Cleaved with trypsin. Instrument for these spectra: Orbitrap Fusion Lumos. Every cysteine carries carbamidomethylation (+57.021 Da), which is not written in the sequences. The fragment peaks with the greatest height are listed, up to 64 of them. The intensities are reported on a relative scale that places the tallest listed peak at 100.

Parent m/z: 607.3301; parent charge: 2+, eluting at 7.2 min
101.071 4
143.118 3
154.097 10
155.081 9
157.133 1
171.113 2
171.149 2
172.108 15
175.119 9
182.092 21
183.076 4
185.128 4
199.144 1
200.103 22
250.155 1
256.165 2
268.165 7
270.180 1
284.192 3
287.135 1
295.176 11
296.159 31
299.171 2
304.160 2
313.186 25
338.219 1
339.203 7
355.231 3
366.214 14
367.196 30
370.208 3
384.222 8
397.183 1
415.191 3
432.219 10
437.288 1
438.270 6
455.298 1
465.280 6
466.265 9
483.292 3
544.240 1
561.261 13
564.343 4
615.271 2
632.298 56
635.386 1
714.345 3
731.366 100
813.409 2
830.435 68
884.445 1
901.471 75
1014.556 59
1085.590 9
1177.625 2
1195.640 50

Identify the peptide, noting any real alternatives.
QALAVVAEQER (prob. 99%)

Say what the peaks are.
101.071,a(1)
143.118,internal-AV-CO
157.133,internal-AL-CO
171.113,internal-AV
171.149,internal-VV-CO
172.108,a(2)
175.119,y(1)
182.092,b(2)-H2O
183.076,b(2)-NH3
185.128,internal-AL
199.144,internal-VV
200.103,b(2)
256.165,internal-ALA
270.180,internal-AVV
287.135,y(2)-NH3
295.176,b(3)-H2O
296.159,b(3)-NH3
304.160,y(2)
313.186,b(3)
355.231,internal-ALAV
366.214,b(4)-H2O
367.196,b(4)-NH3
384.222,b(4)
415.191,y(3)-NH3
432.219,y(3)
455.298,a(5)
465.280,b(5)-H2O
466.265,b(5)-NH3
483.292,b(5)
544.240,y(4)-NH3
561.261,y(4)
564.343,b(6)-H2O
615.271,y(5)-NH3
632.298,y(5)
635.386,b(7)-H2O
714.345,y(6)-NH3
731.366,y(6)
813.409,y(7)-NH3
830.435,y(7)
884.445,y(8)-NH3
901.471,y(8)
1014.556,y(9)
1085.590,y(10)

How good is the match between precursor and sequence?
A theoretical m/z of 607.3304 puts the error at -0.5 ppm.

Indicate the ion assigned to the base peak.
Assignment for m/z 731.366: y(6), i.e. the last 6 residues (VAEQER), charge 1+.